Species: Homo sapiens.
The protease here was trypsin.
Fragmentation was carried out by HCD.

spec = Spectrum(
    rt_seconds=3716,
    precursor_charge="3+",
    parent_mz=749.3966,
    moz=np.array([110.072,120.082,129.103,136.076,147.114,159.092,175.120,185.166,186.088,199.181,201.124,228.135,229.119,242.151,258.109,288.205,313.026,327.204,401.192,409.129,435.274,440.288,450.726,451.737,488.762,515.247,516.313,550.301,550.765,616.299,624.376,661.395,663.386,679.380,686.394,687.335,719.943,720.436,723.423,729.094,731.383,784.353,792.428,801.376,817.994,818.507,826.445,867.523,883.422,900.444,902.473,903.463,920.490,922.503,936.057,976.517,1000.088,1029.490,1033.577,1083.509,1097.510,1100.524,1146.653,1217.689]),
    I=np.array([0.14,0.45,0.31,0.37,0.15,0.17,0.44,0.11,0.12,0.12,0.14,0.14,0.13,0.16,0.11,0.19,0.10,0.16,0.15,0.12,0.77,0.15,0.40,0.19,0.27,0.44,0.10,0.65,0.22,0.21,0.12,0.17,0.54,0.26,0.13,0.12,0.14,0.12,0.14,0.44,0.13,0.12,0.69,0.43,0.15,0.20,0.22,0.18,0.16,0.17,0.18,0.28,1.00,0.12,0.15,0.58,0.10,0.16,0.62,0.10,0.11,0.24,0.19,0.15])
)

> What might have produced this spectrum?
[+43.0058]-KSDLEANVEALIQEIDFLR
Reliability: 0.99
Other candidates: none close

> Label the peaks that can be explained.
120.082 immonium F, 175.120 y1, 186.088 int AN, 201.124 int DL-CO, 229.119 int DL, 242.151 int IQ, 258.109 int QE, 288.205 y2, 401.192 b7++, 435.274 y3, 450.726 b8++, 451.737 y7-H2O++, 515.247 b9++, 550.301 y4, 550.765 b10++, 616.299 b5, 663.386 y5, 687.335 b6, 784.353 b7-NH3, 792.428 y6, 801.376 b7, 883.422 b8-NH3, 900.444 b8, 902.473 y7-H2O, 903.463 y7-NH3, 920.490 y7, 1029.490 b9, 1033.577 y8, 1083.509 b10-NH3, 1100.524 b10, 1146.653 y9, 1217.689 y10

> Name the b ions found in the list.
b5, b6, b7, b8, b9 and b10.

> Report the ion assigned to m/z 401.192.
m/z 401.192 is b7++: the first 7 residues (KSDLEAN), charge 2+.

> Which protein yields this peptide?
Keratin, type II cuticular Hb3 (KRT83, P78385), residues 227 to 245; the same sequence is also encoded elsewhere (other genes: 2).

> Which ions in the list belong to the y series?
y1, y2, y3, y4, y5, y6, y7, y8, y9 and y10.